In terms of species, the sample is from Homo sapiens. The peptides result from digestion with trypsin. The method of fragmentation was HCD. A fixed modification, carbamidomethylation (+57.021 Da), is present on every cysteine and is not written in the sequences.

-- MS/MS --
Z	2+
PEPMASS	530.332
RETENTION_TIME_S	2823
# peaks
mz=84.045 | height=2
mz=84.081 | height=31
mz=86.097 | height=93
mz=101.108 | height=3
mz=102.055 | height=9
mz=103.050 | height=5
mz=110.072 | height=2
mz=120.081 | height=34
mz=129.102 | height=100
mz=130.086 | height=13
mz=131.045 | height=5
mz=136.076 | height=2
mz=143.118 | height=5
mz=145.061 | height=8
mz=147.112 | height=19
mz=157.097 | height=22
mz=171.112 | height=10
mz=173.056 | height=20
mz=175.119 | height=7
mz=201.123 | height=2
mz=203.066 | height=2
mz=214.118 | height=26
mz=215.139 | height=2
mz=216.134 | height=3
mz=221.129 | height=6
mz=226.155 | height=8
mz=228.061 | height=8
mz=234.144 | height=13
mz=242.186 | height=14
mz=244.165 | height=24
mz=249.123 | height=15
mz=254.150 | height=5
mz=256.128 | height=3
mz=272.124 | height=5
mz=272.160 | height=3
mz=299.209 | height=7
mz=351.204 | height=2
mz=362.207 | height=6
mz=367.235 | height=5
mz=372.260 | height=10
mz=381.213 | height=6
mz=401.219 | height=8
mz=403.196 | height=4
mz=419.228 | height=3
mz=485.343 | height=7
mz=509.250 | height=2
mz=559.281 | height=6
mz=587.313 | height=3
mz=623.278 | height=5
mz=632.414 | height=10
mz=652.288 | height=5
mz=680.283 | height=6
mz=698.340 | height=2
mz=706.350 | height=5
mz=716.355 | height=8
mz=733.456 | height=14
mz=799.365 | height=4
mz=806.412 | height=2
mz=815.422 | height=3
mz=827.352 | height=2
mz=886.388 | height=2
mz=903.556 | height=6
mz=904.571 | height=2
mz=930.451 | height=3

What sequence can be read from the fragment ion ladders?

The precursor ion (m/z 530.332, charge 2+) has a neutral mass of 1058.649 Da.

Stepping through the y ions from the C-terminus, beginning from water plus a proton (19.018):
y1 147.112: +128.094 = K
y2 244.165: +97.053 = P
y3 372.260: +128.095 = K
y4 485.343: +113.083 = L/I
y5 632.414: +147.071 = F
y6 733.456: +101.042 = T
y8 903.556: +170.100 = a gap that could be A + V, or G + L/I
Final y -> MH+: 156.10 = a gap that could be R, or G + V

b series (read from the N-terminus; start 1.007, a proton):
b 157.097: +156.090 = a gap that could be R, or G + V
b 214.118: +57.021 = G

Between the cleavages of b 214.118 and y 733.456, by the precursor mass: 113.09 = L/I

So far the sequence reads [156.090 Da]GLTFLKPK, with masses in place of the unread parts. L = Leu or Ile.

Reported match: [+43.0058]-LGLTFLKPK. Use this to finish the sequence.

The gap of 156.090 is [+43.0058]-L, calculated 156.090.
The peptide's calculated mass is 1058.649 Da.

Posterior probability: 99%
Fragment matches: {"84.081": "K-NH3 immonium", "86.097": "L/I immonium", "101.108": "K immonium", "120.081": "F immonium", "129.102": "a1", "130.086": "y1-NH3", "143.118": "int. GL-CO", "147.112": "y1", "157.097": "b1", "171.112": "int. GL", "214.118": "b2", "215.139": "int. LT", "221.129": "int. TF-CO", "226.155": "y2-H2O", "242.186": "int. LK", "244.165": "y2", "249.123": "int. TF", "254.150": "int. GLT-H2O", "272.160": "int. GLT", "299.209": "a3", "362.207": "int. LTF", "367.235": "y6^2", "372.260": "y3", "419.228": "int. GLTF", "485.343": "y4", "632.414": "y5", "733.456": "y6", "903.556": "y8"}